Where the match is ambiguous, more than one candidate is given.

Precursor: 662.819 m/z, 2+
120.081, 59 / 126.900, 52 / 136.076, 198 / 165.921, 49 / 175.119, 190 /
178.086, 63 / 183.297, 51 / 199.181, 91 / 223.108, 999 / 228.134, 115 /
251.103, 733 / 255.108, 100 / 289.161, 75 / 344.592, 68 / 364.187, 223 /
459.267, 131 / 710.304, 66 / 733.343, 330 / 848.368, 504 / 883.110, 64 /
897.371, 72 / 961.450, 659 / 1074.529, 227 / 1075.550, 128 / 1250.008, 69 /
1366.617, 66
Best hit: SYILDNC[+57.0215]GINR (very strong)
Mods: carbamidomethylation on C7
Chemical formula: C55H89N17O19S
Bond coverage: 7 of 10
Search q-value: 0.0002
Cleavage: one end was not made by the enzyme
Assignments:
imm Y: 136.076
y1: 175.119
a2: 223.108
int. IN: 228.134
b2: 251.103
y2: 289.161
b3: 364.187
y4: 459.267
y6: 733.343
y7: 848.368
y8: 961.450
y9: 1074.529

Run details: Digest: trypsin. Instrument = Q Exactive HF; fragmentation = HCD.